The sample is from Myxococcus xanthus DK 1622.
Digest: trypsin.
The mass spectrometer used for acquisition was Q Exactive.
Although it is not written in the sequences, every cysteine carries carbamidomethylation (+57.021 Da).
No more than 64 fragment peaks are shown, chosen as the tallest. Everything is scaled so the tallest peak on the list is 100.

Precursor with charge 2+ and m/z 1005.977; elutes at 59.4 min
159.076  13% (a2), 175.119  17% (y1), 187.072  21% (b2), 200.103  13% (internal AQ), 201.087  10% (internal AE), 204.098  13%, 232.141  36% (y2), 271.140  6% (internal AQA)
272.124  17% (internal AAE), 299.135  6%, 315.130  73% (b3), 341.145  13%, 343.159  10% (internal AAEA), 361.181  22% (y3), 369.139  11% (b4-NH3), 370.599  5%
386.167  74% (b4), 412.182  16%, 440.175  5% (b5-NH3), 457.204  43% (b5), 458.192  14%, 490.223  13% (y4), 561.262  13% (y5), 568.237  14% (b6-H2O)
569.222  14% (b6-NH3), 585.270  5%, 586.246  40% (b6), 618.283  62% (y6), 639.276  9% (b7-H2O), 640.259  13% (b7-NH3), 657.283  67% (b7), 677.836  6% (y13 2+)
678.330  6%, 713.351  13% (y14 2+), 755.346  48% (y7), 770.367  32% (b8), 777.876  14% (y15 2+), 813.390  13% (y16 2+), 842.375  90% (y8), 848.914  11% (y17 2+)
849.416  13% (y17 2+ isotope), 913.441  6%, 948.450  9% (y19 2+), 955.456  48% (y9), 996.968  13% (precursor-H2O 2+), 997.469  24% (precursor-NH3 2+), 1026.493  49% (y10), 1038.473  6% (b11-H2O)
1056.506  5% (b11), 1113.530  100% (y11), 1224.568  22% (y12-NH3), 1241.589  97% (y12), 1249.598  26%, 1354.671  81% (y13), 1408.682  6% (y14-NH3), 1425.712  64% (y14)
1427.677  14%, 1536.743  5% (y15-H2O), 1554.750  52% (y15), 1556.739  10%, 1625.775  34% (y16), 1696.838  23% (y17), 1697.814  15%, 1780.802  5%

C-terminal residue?
That is arginine (R).

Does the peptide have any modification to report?
Nope.

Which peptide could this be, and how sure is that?
DAQAAEALQSALSHGAEEGR
Probability: 99%
Runners-up: none close

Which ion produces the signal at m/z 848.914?
m/z 848.914, ion y17 2+, the last 17 residues (AAEALQSALSHGAEEGR), charge 2+.

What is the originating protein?
Adventurous gliding motility protein AgmK (agmK, Q1D2V1), residues 658 to 677.